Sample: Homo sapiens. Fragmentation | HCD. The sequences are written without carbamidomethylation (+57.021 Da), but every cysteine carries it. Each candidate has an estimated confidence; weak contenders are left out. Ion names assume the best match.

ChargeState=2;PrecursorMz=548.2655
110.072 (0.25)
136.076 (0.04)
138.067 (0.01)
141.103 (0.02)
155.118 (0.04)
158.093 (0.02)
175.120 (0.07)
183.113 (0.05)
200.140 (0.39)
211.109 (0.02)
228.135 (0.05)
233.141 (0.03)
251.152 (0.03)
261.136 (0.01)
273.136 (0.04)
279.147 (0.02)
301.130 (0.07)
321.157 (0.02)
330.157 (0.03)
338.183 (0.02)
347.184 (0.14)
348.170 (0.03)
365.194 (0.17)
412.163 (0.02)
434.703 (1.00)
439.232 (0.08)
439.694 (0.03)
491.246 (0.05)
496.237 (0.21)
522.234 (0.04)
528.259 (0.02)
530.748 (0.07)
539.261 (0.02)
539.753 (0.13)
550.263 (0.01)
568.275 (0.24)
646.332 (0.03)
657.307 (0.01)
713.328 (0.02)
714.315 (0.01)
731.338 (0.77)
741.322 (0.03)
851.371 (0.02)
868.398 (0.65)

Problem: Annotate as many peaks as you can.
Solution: y6^2 at 434.703, y5 at 731.338, y6 at 868.398, a2 at 200.140, imm. H at 110.072, y4 at 568.275, b3 at 365.194, b3-18 at 347.184, parent-17^2 at 539.753, y3 at 439.232, y1 at 175.120, internal-HY at 301.130, y7^2 at 491.246, b2 at 228.135, imm. Y at 136.076, internal-HY-28 at 273.136, b6-17 at 741.322, internal-IH at 251.152, b3-17 at 348.170, y2-17 at 321.157, y1-17 at 158.093, y6-17 at 851.371, parent-18^2 at 539.261, b4 at 528.259, y2 at 338.183, y5-18 at 713.328, b2-17 at 211.109, y5-17 at 714.315, y4-18 at 550.263, b5 at 657.307

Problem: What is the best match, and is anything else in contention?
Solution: NIHYETYR (very strong, 99%)

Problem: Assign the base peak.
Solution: Peak at m/z 434.703, assigned y6^2: the last 6 residues (HYETYR), charge 2+.

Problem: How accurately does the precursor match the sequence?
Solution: The calculated value is m/z 548.2645, and the resulting error is +1.8 ppm.

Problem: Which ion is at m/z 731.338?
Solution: m/z 731.338 represents y5, namely the last 5 residues (YETYR), charge 1+.

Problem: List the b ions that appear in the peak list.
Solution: b2, b3, b4 and b5.